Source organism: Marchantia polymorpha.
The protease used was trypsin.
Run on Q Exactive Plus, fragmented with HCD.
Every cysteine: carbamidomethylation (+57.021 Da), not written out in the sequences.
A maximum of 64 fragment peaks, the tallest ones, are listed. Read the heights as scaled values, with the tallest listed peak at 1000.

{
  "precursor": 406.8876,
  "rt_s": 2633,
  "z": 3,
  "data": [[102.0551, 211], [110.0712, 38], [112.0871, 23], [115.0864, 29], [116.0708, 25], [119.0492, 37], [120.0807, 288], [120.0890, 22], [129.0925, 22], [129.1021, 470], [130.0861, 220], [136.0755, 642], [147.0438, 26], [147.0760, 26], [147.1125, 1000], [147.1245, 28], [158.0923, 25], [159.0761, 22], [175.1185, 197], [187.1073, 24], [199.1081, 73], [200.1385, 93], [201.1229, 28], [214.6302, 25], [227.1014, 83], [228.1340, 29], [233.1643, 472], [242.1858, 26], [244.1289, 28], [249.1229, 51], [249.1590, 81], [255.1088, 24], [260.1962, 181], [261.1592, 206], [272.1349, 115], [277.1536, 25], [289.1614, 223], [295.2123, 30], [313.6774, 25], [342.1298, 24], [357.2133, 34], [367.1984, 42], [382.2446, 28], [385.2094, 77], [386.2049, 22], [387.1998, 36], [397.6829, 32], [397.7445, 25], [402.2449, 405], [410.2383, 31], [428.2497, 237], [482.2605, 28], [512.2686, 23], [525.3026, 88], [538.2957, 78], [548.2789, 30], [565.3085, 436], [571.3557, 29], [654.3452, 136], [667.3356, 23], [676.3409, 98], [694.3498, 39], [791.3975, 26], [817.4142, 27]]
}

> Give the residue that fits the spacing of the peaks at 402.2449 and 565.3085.
Observed difference: 163.0636. Matching residue: tyrosine (Y). Residue mass: 163.0633.

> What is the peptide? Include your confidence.
AKLDPEYLNR
Estimated confidence: confident, 99%

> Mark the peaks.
[(102.06, "immonium E"), (112.09, "immonium R-NH3"), (136.08, "immonium Y"), (158.09, "y1-NH3"), (175.12, "y1"), (199.11, "int(PE-CO)"), (200.14, "b2"), (214.63, "b4^2"), (227.10, "int(PE)"), (228.13, "int(LN)"), (242.19, "int(KL)"), (249.16, "int(YL-CO)"), (272.13, "y2-NH3"), (277.15, "int(YL)"), (289.16, "y2"), (295.21, "b3-H2O"), (342.13, "int(DPE)"), (357.21, "int(KLD)"), (387.20, "y6-H2O^2"), (402.24, "y3"), (410.24, "b4-H2O"), (428.25, "b4"), (525.30, "b5"), (548.28, "y4-NH3"), (565.31, "y4"), (654.35, "b6"), (676.34, "y5-H2O"), (694.35, "y5"), (791.40, "y6"), (817.41, "b7")]

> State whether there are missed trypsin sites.
After K2; 1 in total.

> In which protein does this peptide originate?
Uncharacterized protein (AXG93_2834s1230, A0A176WH27), residues 176 to 185; it is shared, with other genes numbering 1.